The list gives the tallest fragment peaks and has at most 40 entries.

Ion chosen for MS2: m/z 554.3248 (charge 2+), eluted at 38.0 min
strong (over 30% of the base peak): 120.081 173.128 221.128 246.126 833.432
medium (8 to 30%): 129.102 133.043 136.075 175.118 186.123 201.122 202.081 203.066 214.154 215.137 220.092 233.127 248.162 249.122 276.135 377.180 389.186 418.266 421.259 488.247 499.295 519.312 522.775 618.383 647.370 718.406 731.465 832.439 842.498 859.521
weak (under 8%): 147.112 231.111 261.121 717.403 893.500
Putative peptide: TFQIVTGLTK
Est. probability: 99%
Calculated monoisotopic mass: 1106.6336 Da; Mass error: +1.3 ppm; Matched intensity: 60%; Backbone bonds with an ion: 7 of 9; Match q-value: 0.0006; Termini: one end was not made by the enzyme
Peak labels: 120.081: immonium F | 129.102: y1-H2O | 147.112: y1 | 173.128: internal VT-CO | 201.122: internal VT | 215.137: internal LT | 221.128: a2 | 231.111: b2-H2O | 248.162: y2 | 249.122: b2 | 276.135: internal FQ | 377.180: b3 | 418.266: y4 | 421.259: y8-H2O++ | 519.312: y5 | 618.383: y6 | 731.465: y7 | 842.498: y8-NH3 | 859.521: y8

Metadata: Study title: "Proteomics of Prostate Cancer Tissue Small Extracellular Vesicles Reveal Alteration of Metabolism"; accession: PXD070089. Sample species: Mus musculus. Digestion: trypsin. These are HCD spectra acquired on Q Exactive HF.